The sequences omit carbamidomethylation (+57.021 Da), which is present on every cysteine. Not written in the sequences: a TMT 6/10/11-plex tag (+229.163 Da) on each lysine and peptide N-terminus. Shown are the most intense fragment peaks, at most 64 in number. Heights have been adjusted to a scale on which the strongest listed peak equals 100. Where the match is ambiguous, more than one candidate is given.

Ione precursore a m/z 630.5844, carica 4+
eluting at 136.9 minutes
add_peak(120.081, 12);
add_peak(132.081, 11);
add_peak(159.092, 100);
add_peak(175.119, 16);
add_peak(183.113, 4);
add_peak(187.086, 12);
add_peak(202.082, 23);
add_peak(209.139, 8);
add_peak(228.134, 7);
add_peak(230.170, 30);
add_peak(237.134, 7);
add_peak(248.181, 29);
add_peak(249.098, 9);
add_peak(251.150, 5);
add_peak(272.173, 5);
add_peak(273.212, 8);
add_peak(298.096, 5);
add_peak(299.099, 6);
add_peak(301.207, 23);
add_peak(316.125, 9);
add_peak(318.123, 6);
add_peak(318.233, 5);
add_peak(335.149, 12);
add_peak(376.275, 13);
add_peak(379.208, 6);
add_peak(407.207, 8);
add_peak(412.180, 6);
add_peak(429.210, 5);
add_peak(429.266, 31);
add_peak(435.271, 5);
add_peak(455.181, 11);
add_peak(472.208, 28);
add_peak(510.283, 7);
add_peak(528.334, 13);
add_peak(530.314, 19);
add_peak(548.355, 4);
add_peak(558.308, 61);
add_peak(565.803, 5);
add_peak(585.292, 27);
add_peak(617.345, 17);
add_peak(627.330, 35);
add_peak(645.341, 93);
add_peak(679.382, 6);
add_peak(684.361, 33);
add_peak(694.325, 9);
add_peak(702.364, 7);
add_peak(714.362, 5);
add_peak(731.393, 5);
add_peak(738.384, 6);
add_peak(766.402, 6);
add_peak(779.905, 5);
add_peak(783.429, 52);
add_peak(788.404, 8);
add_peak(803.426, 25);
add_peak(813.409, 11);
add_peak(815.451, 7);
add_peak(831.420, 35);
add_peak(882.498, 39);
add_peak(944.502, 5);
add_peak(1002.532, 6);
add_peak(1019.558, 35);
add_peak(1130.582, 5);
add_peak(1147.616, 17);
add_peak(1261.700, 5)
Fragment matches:
- 159.092: imm W
- 645.341: b(4)
- 558.308: b(3)
- 783.429: y(6)
- 882.498: y(7)
- 1019.558: y(8)
- 831.420: b(5)
- 627.330: b(4)-H2O
- 684.361: y(5)
- 429.266: b(2)
- 230.170: intact tag
- 472.208: y(3)
- 585.292: y(4)
- 803.426: a(5)
- 202.082: internal-NS
- 301.207: b(1)
- 530.314: a(3)
- 1147.616: y(9)
- 617.345: a(4)
- 175.119: y(1)
- 335.149: y(2)
- 813.409: b(5)-H2O
- 455.181: y(3)-NH3
- 316.125: internal-NSN
- 209.139: internal-HV-CO
- 273.212: a(1)
- 237.134: internal-HV
- 510.283: y(8)(2+)
- 228.134: internal-LN
- 766.402: y(6)-NH3
- 379.208: internal-LQH
- 318.123: y(2)-NH3
- 1002.532: y(8)-NH3
- 429.210: internal-LNSN
- 779.905: y(13)-NH3(2+)
- 251.150: internal-IH
- 731.393: y(12)(2+)
- 298.096: internal-HC
- 565.803: y(9)-NH3(2+)
- 435.271: internal-HVVV
- 1130.582: y(9)-NH3
- 944.502: b(6)
Possible sequences:
1. AQESWLNSNLQHVVVIHCR [99%]
Modified residues: only the fixed ones
Formula: C107[13C]4H176N33[15N]O31S
Calculated monoisotopic mass: 2518.3066 Da
Error: +0.8 ppm
Protein's organism: Homo sapiens
Stretches of unproven order: S8-L10

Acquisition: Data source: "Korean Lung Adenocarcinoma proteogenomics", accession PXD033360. organism=Homo sapiens. The digest was prepared with trypsin. Spectra were acquired by HCD fragmentation; the instrument was Q Exactive.